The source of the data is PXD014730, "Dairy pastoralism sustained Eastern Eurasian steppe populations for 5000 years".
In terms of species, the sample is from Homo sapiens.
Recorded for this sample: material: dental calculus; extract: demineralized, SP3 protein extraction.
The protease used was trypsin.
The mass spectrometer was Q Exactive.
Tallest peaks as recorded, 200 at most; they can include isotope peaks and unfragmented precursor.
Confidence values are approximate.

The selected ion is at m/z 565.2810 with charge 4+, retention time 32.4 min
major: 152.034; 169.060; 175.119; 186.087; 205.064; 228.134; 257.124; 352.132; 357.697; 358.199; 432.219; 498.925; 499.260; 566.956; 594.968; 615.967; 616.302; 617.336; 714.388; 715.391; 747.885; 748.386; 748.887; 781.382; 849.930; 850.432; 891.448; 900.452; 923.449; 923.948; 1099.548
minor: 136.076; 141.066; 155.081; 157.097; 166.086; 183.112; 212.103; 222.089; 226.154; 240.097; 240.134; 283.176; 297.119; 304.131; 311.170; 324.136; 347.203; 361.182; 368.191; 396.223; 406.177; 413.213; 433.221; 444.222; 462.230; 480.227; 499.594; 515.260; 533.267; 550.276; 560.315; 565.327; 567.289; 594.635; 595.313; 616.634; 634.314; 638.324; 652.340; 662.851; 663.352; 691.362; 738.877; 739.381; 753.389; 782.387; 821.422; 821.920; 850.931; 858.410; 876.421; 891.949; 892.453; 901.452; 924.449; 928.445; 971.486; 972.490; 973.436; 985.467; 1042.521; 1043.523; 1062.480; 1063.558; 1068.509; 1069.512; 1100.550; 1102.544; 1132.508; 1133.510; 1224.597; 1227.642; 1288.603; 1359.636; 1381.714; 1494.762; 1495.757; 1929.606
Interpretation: GQAGVM(ox)GFP(ox)GPKGAAGEPGKAGER - 0.90
Modifications: oxidation on M6 and oxidation on P9 | Precursor error: +1.7 ppm | Matched intensity: 80% | From protein: Collagen alpha-1(I) chain (COL1A1, P02452) | Residues the ladder does not order: G1-Q2, G4-V5, G16-E17, G22-E23
Annotation: 175.12 y(1)+ | 361.18 y(3)+ | 432.22 y(4)+ | 560.32 y(5)+ | 617.34 y(6)+ | 714.39 y(7)+ | 357.70 y(7)++ | 900.45 y(9)+ | 971.49 y(10)+ | 1042.52 y(11)+ | 1099.55 y(12)+ | 550.28 y(12)++ | 1227.64 y(13)+ | 662.85 y(14)++ | 1381.71 y(15)+ | 691.36 y(15)++ | 1494.76 y(16)+ | 747.89 y(16)++ | 498.93 y(16)+++ | 821.42 y(17)++ | 849.93 y(18)++ | 566.96 y(18)+++ | 923.45 y(19)++ | 615.97 y(19)+++ | 186.09 b(2)+ | 257.12 b(3)+ | 413.21 b(5)+ | 738.88 y(16)-H2O++ | 891.45 y(19)-CH4SO++ | 169.06 b(2)-NH3+ | 240.10 b(3)-NH3+ | 297.12 b(4)-NH3+ | 155.08 int. GP | 157.10 int. GV | 205.06 int. M(ox)G | 226.15 int. PK | 228.13 int. AGV | 283.18 int. GPK | 304.13 int. GVM(ox) | 352.13 int. M(ox)GF | 396.22 int. P(ox)GPK | 358.20 y(7)++ isotope | 433.22 y(4)+ isotope | 499.26 y(16)+++ isotope | 499.59 y(16)+++ 2nd isotope | 567.29 y(18)+++ isotope | 616.30 y(19)+++ isotope | 616.63 y(19)+++ 2nd isotope | 663.35 y(14)++ isotope | 715.39 y(7)+ isotope | 739.38 y(16)-H2O++ isotope | 748.39 y(16)++ isotope | 748.89 y(16)++ 2nd isotope | 821.92 y(17)++ isotope | 850.43 y(18)++ isotope | 850.93 y(18)++ 2nd isotope | 891.95 y(19)-CH4SO++ isotope | 892.45 y(19)-CH4SO++ 2nd isotope | 901.45 y(9)+ isotope | 923.95 y(19)++ isotope | 924.45 y(19)++ 2nd isotope | 972.49 y(10)+ isotope | 1043.52 y(11)+ isotope | 1100.55 y(12)+ isotope | 1495.76 y(16)+ isotope